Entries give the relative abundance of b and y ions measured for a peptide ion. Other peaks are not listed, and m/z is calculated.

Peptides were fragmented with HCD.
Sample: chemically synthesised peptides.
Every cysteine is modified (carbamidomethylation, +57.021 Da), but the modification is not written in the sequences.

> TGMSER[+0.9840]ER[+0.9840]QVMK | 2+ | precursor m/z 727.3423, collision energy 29
147.113/28 [y1]
159.076/21 [b2]
278.153/100 [y2]
290.117/28 [b3]
377.149/19 [b4]
377.222/59 [y3]
505.280/80 [y4]
506.192/15 [b5]
662.365/23 [y5]
791.408/83 [y6]
948.493/25 [y7]
1077.536/21 [y8]
1164.568/20 [y9]

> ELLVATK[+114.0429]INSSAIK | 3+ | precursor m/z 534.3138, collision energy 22
147.113/4 [y1]
243.134/13 [b2]
260.197/1 [y2]
310.174/2 [y6^2]
356.218/6 [b3]
366.716/3 [y7^2]
418.266/2 [y4]
455.286/2 [b4]
487.785/13 [y8^2]
505.298/8 [y5]
538.309/29 [y9^2]
573.828/100 [y10^2]
619.341/28 [y6]
623.362/47 [y11^2]
627.371/2 [b6]
671.372/2 [b12^2]
679.904/41 [y12^2]
732.425/14 [y7]
736.446/2 [y13^2]
974.563/1 [y8]
1146.648/1 [y10]

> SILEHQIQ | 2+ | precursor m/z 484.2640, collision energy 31
147.076/100 [y1]
201.123/72 [b2]
260.160/10 [y2]
388.219/14 [y3]
525.278/62 [y4]
580.309/14 [b5]
654.321/10 [y5]
708.367/55 [b6]
767.405/79 [y6]
821.452/14 [b7]

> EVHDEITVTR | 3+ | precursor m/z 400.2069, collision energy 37
175.119/55 [y1]
188.121/1 [y3^2]
276.167/67 [y2]
366.177/16 [b3]
375.235/75 [y3]
476.283/100 [y4]
481.204/25 [b4]
589.367/3 [y5]
610.247/33 [b5]
718.409/2 [y6]
723.331/2 [b6]

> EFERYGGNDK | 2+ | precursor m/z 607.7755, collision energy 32
147.113/72 [y1]
262.140/50 [y2]
277.118/12 [b2]
376.183/9 [y3]
405.199/19 [y7^2]
433.204/12 [y4]
469.720/12 [y8^2]
490.226/28 [y5]
543.254/53 [y9^2]
562.262/25 [b4]
653.289/28 [y6]
725.325/9 [b5]
782.347/12 [b6]
809.390/12 [y7]
839.368/22 [b7]
938.433/28 [y8]
953.411/47 [b8]
1068.438/100 [b9]
1085.501/16 [y9]

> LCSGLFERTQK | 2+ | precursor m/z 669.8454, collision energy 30
147.113/16 [y1]
274.122/40 [b2]
275.171/2 [y2]
361.154/6 [b3]
376.219/2 [y3]
418.175/10 [b4]
531.260/2 [b5]
532.320/10 [y4]
533.288/15 [y9^2]
613.303/56 [y10^2]
808.431/37 [y6]
921.515/8 [y7]
963.472/3 [b8]
978.537/28 [y8]
1064.519/3 [b9]
1065.569/100 [y9]
1192.578/7 [b10]
1225.599/10 [y10]

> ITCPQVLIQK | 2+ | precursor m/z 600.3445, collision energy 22
147.113/5 [y1]
215.139/20 [b2]
275.171/6 [y2]
375.170/16 [b3]
388.255/6 [y3]
413.263/5 [y7^2]
493.279/100 [y8^2]
501.340/8 [y4]
543.802/22 [y9^2]
699.349/4 [b6]
728.466/2 [y6]
812.433/4 [b7]
825.519/81 [y7]
925.518/3 [b8]
985.550/32 [y8]
1053.576/2 [b9]
1086.598/5 [y9]

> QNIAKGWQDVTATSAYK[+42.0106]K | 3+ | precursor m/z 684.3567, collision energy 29
147.113/20 [y1]
243.109/16 [b2]
317.218/28 [y2]
356.193/9 [b3]
480.282/21 [y3]
521.259/16 [b9^2]
551.319/18 [y4]
563.293/3 [y10^2]
638.351/36 [y5]
739.398/54 [y6]
798.426/6 [b7]
810.436/54 [y7]
812.920/12 [y14^2]
848.439/12 [y15^2]
904.981/16 [y16^2]
911.483/100 [y8]
962.002/10 [y17^2]
1010.552/13 [y9]
1041.511/12 [b9]
1125.579/18 [y10]

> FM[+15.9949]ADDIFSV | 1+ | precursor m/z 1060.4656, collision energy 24
295.111/11 [b2]
352.187/3 [y3]
366.148/6 [b3]
465.271/1 [y4]
481.175/17 [b4]
596.202/34 [b5]
695.325/2 [y6]
709.286/100 [b6]
766.362/8 [y7]
856.355/69 [b7]
943.387/29 [b8]

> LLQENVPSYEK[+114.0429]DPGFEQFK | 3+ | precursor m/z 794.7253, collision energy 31
147.113/4 [y1]
227.175/16 [b2]
294.181/9 [y2]
355.234/8 [b3]
422.240/6 [y3]
426.716/13 [y7^2]
484.277/3 [b4]
551.282/8 [y4]
598.320/4 [b5]
605.299/5 [y9^2]
669.820/2 [y10^2]
697.388/9 [b6]
698.351/5 [y5]
751.352/6 [y11^2]
755.372/9 [y6]
794.441/2 [b7]
794.868/4 [y12^2]
843.394/73 [y13^2]
852.425/100 [y7]
892.928/6 [y14^2]
949.950/2 [y15^2]
967.452/17 [y8]
1014.471/2 [y16^2]
1078.500/2 [y17^2]
1209.590/6 [y9]
1338.632/4 [y10]
1501.696/2 [y11]
1588.728/2 [y12]
1685.781/10 [y13]

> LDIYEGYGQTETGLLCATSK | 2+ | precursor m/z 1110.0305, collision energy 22
335.193/12 [y3]
505.266/25 [b4]
566.260/62 [y5]
634.308/38 [b5]
679.344/38 [y6]
691.330/12 [b6]
849.450/38 [y8]
854.393/50 [b7]
857.901/38 [y16^2]
939.433/88 [y17^2]
950.498/38 [y9]
1039.473/38 [b9]
1079.540/38 [y10]
1180.588/62 [y11]
1308.646/12 [y12]
1365.668/100 [y13]
1528.731/38 [y14]
1585.753/100 [y15]
1714.795/25 [y16]

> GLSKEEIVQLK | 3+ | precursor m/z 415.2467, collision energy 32
147.113/100 [y1]
171.113/44 [b2]
244.166/10 [y4^2]
258.145/22 [b3]
260.197/63 [y2]
388.255/31 [y3]
487.324/78 [y4]
493.798/15 [y8^2]
537.314/36 [y9^2]
600.408/22 [y5]
729.451/28 [y6]
757.409/6 [b7]
858.493/77 [y7]